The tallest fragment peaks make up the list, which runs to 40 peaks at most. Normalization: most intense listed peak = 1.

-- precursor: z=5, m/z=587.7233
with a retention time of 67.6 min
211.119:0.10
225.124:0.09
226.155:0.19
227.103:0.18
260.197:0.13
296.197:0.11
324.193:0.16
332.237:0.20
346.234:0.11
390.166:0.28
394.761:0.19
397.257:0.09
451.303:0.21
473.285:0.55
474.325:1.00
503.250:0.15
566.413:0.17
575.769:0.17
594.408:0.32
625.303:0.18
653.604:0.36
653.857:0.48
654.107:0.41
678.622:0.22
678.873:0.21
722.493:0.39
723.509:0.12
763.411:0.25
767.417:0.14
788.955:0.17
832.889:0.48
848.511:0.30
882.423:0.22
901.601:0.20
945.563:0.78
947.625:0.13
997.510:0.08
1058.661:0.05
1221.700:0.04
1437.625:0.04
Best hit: [Gln->pyro-Glu]-QLVARPDVVEMHDVTAQDPKLLVHLK
Conf.: strong, 90%
Modified residues: cyclisation to pyroglutamate on the N-terminus | Molecular formula: C131H216N36O38S | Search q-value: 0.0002 | Protein: Splicing factor 3B subunit 2 (Sf3b2, Q3UJB0) | Position in protein: 450-475 | Organism: Mus musculus | Residues the ladder does not order: Q1-L2, A4-D7, V8-H12, D13-D18, P19-K20, L21-V23, L25-K26
Identified fragments: b2 = 225.124 | y2 = 260.197 | a3 = 296.197 | b3 = 324.193 | y3 = 397.257 | y8(2+) = 474.325 | y6 = 722.493 | b7 = 763.411 | y14(2+) = 788.955
Probable second peptide in the scan: RKVPIPPIPEYLPPVNLIHR/4 at m/z 587.86, with b5 = 594.408 | y7 = 848.511 | b8 = 901.601 | y8 = 945.563

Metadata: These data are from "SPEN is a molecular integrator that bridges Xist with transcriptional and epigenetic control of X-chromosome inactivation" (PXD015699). The origin of the sample is Mus musculus. Recorded for this sample: material: nuclear extract; extract: GFP-trap immunoprecipitate. For digestion, trypsin was used. Instrument and fragmentation method: Q Exactive HF-X, HCD.